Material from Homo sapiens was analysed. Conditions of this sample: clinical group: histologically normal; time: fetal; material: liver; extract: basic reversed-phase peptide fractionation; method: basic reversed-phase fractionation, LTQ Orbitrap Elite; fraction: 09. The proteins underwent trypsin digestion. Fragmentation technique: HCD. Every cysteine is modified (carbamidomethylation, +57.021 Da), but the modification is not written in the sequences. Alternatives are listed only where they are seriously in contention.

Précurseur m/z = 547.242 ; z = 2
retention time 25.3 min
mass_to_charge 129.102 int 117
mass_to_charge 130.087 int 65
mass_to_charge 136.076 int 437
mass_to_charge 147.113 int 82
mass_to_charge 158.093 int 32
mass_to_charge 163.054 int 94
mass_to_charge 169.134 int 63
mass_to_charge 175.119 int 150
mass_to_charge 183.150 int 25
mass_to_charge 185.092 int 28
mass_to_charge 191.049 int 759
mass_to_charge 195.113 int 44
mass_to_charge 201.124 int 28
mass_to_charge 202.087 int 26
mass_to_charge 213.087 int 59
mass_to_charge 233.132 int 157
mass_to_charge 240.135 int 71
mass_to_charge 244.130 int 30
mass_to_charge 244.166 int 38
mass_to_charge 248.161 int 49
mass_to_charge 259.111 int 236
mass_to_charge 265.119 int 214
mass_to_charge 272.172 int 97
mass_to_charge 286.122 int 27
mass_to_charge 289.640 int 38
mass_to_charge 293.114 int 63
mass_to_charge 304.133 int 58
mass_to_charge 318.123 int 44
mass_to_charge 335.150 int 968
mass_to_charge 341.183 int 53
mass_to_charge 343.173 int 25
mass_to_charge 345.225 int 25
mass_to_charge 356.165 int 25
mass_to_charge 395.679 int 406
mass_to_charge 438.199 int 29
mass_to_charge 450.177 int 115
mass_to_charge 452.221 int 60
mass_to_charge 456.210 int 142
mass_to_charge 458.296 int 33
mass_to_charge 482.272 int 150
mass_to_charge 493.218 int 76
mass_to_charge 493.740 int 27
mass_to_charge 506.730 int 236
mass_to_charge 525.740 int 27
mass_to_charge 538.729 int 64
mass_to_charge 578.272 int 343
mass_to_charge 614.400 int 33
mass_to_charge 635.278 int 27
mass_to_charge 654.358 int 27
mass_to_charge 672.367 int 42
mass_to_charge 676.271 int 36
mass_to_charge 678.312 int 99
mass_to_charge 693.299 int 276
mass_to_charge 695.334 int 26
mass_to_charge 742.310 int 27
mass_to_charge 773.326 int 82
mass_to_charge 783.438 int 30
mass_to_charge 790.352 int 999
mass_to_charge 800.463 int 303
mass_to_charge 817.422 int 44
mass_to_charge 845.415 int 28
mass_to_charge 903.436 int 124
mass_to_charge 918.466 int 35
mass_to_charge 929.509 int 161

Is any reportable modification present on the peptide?
Yes, specifically carbamylation on the N-terminus and oxidation on M1.

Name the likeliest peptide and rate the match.
(+43.01)-M(+15.99)LPDKDCR
Certainty: confident, 99%

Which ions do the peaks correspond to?
y1-NH3 at 158.093, a1 at 163.054, y1 at 175.119, internal-PD-CO at 185.092, b1 at 191.049, internal-PD at 213.087, b2-CH4SO at 240.135, internal-DK at 244.130, b2-H2O at 286.122, y4(2+) at 289.640, b2 at 304.133, y2-NH3 at 318.123, y2 at 335.150, internal-PDK at 341.183, y6(2+) at 395.679, y3 at 450.177, y7(2+) at 452.221, internal-PDKD at 456.210, precursor-NH3(2+) at 538.729, y4 at 578.272, y5-NH3 at 676.271, y5 at 693.299, b6-CH4SO at 695.334, b6-NH3 at 742.310, y6-NH3 at 773.326, y6 at 790.352, y7 at 903.436

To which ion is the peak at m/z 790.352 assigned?
At m/z 790.352 the ion is y6, which denotes the last 6 residues (PDKDCR), charge 1+.

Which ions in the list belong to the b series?
b1 and b2.

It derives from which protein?
Cofilin-1 (CFL1, P23528), residues 74 to 81.

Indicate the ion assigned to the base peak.
For m/z 790.352, the assignment is y6: the last 6 residues (PDKDCR), charge 1+.